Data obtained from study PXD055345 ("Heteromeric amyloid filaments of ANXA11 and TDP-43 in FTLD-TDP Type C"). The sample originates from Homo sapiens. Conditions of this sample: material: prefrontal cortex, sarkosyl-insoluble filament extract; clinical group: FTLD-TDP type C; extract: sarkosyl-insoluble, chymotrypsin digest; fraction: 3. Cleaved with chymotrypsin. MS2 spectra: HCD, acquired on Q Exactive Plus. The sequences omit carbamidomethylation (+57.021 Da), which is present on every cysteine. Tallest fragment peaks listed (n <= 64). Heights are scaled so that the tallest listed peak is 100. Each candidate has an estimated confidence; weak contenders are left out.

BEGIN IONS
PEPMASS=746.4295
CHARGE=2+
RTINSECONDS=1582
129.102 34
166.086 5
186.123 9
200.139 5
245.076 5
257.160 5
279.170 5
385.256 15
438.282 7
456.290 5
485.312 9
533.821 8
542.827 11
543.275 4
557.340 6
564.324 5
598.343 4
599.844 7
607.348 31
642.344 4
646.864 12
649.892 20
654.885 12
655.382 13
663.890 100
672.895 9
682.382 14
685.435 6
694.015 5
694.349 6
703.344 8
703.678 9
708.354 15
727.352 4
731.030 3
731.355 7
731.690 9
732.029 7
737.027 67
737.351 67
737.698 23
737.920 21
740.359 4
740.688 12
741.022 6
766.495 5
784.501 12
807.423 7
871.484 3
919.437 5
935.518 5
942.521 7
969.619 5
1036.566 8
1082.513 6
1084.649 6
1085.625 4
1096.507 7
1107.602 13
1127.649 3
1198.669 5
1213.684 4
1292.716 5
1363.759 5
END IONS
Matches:
- KAGKATKVGKDELF	99%
Molecular formula: C67H114N18O20; Backbone bonds with an ion: 12 of 13; From protein: Fascin (FSCN1, Q16658); Organism: Homo sapiens; Observed mass: 1490.844 Da; Order taken from the database: G9-K10
Fragment ions: y1 at 166.086 | y2 at 279.170 | y6 at 708.354 | y7 at 807.423 | y8 at 935.518 | y9 at 1036.566 | y10 at 1107.602 | y12 at 1292.716 | y12 2+ at 646.864 | y13 at 1363.759 | y13 2+ at 682.382 | b2 at 200.139 | b3 at 257.160 | b4 at 385.256 | b5 at 456.290 | b6 at 557.340 | b7 at 685.435 | b8 at 784.501 | b10 at 969.619 | b10 2+ at 485.312 | b11 at 1084.649 | b11 2+ at 542.827 | b12 at 1213.684 | b12 2+ at 607.348 | b13 2+ at 663.890 | b5-H2O at 438.282 | b8-H2O at 766.495 | b11-H2O 2+ at 533.821 | b12-H2O 2+ at 598.343 | b13-H2O 2+ at 654.885 | b13-NH3 2+ at 655.382 | parent-NH3 2+ at 737.920 | GK internal at 186.123 | DE internal at 245.076